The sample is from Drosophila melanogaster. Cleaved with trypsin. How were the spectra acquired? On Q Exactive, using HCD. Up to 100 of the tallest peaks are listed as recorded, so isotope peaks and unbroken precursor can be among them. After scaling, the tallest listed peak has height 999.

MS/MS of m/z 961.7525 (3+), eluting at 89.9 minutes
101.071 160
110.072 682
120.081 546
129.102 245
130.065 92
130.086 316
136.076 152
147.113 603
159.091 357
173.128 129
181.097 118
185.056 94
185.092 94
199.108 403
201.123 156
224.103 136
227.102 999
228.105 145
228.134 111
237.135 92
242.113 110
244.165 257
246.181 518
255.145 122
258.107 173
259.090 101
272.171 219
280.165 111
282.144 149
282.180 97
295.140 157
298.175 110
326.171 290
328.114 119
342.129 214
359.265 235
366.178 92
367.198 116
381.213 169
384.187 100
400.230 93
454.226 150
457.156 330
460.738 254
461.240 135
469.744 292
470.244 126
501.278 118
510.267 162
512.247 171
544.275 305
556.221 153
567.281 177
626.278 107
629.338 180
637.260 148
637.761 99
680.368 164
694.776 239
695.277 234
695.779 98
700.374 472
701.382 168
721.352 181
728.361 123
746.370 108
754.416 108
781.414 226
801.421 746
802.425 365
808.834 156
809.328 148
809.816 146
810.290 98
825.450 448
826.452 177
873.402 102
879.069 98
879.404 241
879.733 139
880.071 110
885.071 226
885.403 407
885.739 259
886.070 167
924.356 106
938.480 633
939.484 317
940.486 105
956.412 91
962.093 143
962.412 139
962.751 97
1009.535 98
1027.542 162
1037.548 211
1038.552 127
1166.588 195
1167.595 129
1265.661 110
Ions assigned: 801.421 (y7), 110.072 (H immonium), 938.480 (y8), 120.081 (F immonium), 700.374 (y6), 885.403 (y22(3+)+i), 802.425 (y7+i), 159.091 (W immonium), 457.156 (b4), 939.484 (y8+i), 469.744 (y8(2+)), 326.171 (internal-PEV), 885.739 (y22(3+)+2i), 460.738 (y8-H2O(2+)), 885.071 (y22(3+)), 272.171 (y2), 342.129 (internal-DPE), 1037.548 (y9), 1166.588 (y10), 629.338 (y5), 701.382 (y6+i), 886.070 (y22(3+)+3i), 101.071 (Q immonium), 556.221 (b5), 454.226 (internal-PEVQ), 461.240 (y8-H2O(2+)+i), 1167.595 (y10+i), 1038.552 (y9+i), 470.244 (y8(2+)+i), 255.145 (y2-NH3), 328.114 (b3), 501.278 (y4), 1265.661 (y11), 940.486 (y8+2i), 400.230 (y3), 366.178 (internal-EVH)
ID: DDPEVQFSWFVDDVEVHTAQTQPR and a calcium ion in place of two protons (+37.947 Da), position not fixed by the fragments
Probability: 90%
Observed mass: 2882.236 Da